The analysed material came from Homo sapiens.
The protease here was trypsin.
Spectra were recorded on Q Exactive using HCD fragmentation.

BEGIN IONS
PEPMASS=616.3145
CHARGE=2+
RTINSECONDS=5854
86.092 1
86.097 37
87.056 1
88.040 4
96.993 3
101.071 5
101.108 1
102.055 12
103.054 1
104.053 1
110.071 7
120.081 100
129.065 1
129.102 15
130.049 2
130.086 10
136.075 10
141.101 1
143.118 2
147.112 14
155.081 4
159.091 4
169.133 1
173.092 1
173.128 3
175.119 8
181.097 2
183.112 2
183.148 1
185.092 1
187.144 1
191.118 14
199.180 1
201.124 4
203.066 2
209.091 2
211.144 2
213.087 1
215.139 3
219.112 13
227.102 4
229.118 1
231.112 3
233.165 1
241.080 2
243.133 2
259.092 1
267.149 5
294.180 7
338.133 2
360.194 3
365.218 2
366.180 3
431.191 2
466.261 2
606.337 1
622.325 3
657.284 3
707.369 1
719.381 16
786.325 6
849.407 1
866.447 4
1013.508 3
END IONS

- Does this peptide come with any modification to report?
  No, none to report.

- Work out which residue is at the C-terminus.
  Arginine, symbol R.

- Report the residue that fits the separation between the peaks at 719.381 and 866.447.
  Difference 147.066, in line with phenylalanine (F) (residue mass 147.068).

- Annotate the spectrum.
  m/z 87.056: imm(N)
m/z 120.081: imm(F)
m/z 175.119: y1
m/z 185.092: int. PS
m/z 191.118: a2
m/z 219.112: b2
m/z 360.194: y6 2+
m/z 366.180: b3
m/z 622.325: y5
m/z 719.381: y6
m/z 866.447: y7
m/z 1013.508: y8

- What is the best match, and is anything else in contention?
  AFFFPSFNVR (prob. 0.98)